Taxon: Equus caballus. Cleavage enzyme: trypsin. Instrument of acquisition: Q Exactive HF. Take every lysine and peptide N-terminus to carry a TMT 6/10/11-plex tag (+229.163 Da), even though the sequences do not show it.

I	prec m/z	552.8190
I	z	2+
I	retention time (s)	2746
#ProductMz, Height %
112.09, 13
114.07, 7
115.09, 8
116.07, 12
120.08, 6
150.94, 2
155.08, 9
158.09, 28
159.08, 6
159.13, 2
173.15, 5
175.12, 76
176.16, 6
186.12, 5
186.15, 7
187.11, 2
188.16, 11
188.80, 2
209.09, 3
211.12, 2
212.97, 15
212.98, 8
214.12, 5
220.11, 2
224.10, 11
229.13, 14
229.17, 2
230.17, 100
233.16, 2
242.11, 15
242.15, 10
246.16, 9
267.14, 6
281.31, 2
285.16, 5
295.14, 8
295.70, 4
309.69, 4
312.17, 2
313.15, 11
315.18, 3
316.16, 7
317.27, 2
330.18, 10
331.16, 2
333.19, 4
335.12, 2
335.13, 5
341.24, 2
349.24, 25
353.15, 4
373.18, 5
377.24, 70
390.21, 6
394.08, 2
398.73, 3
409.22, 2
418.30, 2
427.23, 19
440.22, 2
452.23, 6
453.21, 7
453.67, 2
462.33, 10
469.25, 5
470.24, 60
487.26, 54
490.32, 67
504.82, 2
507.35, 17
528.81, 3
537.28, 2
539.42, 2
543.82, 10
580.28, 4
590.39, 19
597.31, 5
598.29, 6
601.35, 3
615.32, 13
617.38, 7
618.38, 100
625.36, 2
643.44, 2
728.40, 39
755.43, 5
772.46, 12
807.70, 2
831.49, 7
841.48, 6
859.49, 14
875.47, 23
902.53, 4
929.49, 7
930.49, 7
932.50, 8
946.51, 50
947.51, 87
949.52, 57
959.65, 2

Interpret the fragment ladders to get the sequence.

Precursor record: m/z 552.8190 | charge 2+ | neutral mass 1103.623 Da.

y series, read from the C-terminus, starting from water plus a proton (19.018):
y1 175.12: +156.10 = R
y2 246.16: +71.04 = A
y3 333.19: +87.03 = S
y4 390.21: +57.02 = G
y5 487.26: +97.05 = P
y6 615.32: +128.06 = Q
y7 728.40: +113.08 = L/I
Delta (MH+ - last y): 376.23 = F with the terminal +229.16

From a start of one proton (1.007), the b ions read from the N-terminal end:
b1 377.24: +376.23 = F with the terminal +229.16
b2 490.32: +113.08 = L/I
b3 618.38: +128.06 = Q
b5 772.46: +154.08 = maybe G + P; order not shown
b6 859.49: +87.03 = S
Subtracting water and the last b ion from MH+: 227.13 = maybe A + R, or L/I + N, or Q + V; order not shown

Match: FLQPGSAR, calculated mass 1103.629 Da. Note that the steps do not separate L from I.

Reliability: confident
Peak identities: b3 = 618.38 | intact tag = 230.17 | y1 = 175.12 | b1 = 377.24 | b2 = 490.32 | y5-NH3 = 470.24 | y5 = 487.26 | y7 = 728.40 | y1-NH3 = 158.09 | a1 = 349.24 | a3 = 590.39 | internal PGS = 242.11 | b6 = 859.49 | y2-NH3 = 229.13 | y6 = 615.32 | imm. R-NH3 = 112.09 | b5 = 772.46 | internal PGS-H2O = 224.10 | internal PGSA = 313.15 | p-H2O²⁺ = 543.82 | a2 = 462.33 | internal LQ = 242.15 | y2 = 246.16 | internal PG = 155.08 | y3-NH3 = 316.16 | a6 = 831.49 | b6-H2O = 841.48 | y6-NH3 = 598.29 | internal SA = 159.08 | y4 = 390.21 | imm. F = 120.08 | y5-H2O = 469.25 | y4-NH3 = 373.18 | y6-H2O = 597.31 | b5-NH3 = 755.43 | y3 = 333.19 | y3-H2O = 315.18 | b3-NH3 = 601.35